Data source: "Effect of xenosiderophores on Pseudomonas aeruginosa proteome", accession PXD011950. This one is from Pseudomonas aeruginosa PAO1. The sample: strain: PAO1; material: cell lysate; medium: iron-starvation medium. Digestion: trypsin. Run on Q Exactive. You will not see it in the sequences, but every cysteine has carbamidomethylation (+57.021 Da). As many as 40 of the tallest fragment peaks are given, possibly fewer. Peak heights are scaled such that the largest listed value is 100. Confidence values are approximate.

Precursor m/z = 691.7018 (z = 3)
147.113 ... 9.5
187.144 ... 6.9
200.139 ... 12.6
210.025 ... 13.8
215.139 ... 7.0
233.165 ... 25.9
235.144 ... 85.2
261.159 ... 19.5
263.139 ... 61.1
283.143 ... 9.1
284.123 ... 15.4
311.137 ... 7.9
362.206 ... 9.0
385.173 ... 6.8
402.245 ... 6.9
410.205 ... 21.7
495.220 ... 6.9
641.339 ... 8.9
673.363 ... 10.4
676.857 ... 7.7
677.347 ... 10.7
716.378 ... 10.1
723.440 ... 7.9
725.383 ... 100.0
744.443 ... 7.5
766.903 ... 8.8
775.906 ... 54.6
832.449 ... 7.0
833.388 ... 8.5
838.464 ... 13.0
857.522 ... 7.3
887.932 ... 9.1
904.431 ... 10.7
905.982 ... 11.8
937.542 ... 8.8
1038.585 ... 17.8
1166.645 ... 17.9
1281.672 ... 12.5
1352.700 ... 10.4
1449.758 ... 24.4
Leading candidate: VYFITPADGATVDKTFTVK
Confidence: 0.99
Runners-up: none
Modified residues: none
Elemental formula: C97H149N21O29
Matched intensity: 85%
Bonds covered: 12 of 18
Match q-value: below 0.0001
Protein: DUF4399 domain-containing protein (PA0315, Q9I6H6)
Residues whose order the peaks leave open: V1-Y2, G9-A10, K14-V18
What each peak is:
147.113 ... 9.5 <y1>
187.144 ... 6.9 <internal-IT-CO>
200.139 ... 12.6 <?>
210.025 ... 13.8 <?>
215.139 ... 7.0 <internal-IT>
233.165 ... 25.9 <internal-FI-CO>
235.144 ... 85.2 <a2>
261.159 ... 19.5 <internal-FI>
263.139 ... 61.1 <b2>
283.143 ... 9.1 <internal-YF-CO>
284.123 ... 15.4 <internal-PAD>
311.137 ... 7.9 <internal-YF>
362.206 ... 9.0 <internal-FIT>
385.173 ... 6.8 <internal-TPAD>
402.245 ... 6.9 <?>
410.205 ... 21.7 <b3>
495.220 ... 6.9 <?>
641.339 ... 8.9 <y12(2+)>
673.363 ... 10.4 <?>
676.857 ... 7.7 <y13(2+)>
677.347 ... 10.7 <?>
716.378 ... 10.1 <y14-H2O(2+)>
723.440 ... 7.9 <y6>
725.383 ... 100.0 <y14(2+)>
744.443 ... 7.5 <?>
766.903 ... 8.8 <y15-H2O(2+)>
775.906 ... 54.6 <y15(2+)>
832.449 ... 7.0 <y16(2+)>
833.388 ... 8.5 <?>
838.464 ... 13.0 <y7>
857.522 ... 7.3 <?>
887.932 ... 9.1 <?>
904.431 ... 10.7 <?>
905.982 ... 11.8 <y17(2+)>
937.542 ... 8.8 <y8>
1038.585 ... 17.8 <y9>
1166.645 ... 17.9 <y11>
1281.672 ... 12.5 <y12>
1352.700 ... 10.4 <y13>
1449.758 ... 24.4 <y14>